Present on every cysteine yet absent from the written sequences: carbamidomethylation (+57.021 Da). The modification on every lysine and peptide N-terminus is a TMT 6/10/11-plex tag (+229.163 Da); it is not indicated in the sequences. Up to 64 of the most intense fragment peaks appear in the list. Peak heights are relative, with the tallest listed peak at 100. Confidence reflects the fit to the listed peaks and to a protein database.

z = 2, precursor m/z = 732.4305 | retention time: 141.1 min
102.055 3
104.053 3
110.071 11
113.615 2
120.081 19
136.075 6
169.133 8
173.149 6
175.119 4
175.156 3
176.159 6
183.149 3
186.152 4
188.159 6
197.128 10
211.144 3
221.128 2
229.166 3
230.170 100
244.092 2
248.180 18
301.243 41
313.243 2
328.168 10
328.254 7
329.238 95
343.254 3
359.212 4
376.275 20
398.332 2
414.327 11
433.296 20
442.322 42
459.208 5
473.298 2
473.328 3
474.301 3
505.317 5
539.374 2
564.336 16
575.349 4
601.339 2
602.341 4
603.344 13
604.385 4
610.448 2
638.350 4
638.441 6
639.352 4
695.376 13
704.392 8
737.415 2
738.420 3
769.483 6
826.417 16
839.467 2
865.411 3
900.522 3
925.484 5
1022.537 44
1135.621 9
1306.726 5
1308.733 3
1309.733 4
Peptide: VIPVMMMGK
Confidence in the match: 99%
Monoisotopic mass: 1462.8480 Da
Bonds covered: 8 of 8
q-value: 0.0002
Protein match: Adenosine 3'-phospho 5'-phosphosulfate transporter 1 (Slc35b2, Q91ZN5)
Protein positions: 220-228
Protein's organism: Mus musculus
Observed mass: 1462.846 Da
Order taken from the database: none
Peaks accounted for: {"M immonium": 104.053, "int(PV-CO)": 169.133, "int(IP-CO)": 183.149, "int(PV)": 197.128, "int(IP)": 211.144, "intact tag": 230.170, "a1+": 301.243, "int(PVM)": 328.168, "b1+": 329.238, "y1+": 376.275, "a2+": 414.327, "y2+": 433.296, "b2+": 442.322, "int(PVMM)": 459.208, "b3+": 539.374, "y3+": 564.336, "a4+": 610.448, "b4+": 638.441, "y4+": 695.376, "b5+": 769.483, "y5+": 826.417, "b6+": 900.522, "y6+": 925.484, "y7+": 1022.537, "y8+": 1135.621}

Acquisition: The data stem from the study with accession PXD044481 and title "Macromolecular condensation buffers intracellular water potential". Sample species: Mus musculus. The digesting enzyme was trypsin. MS instrument: Q Exactive | fragmentation: HCD.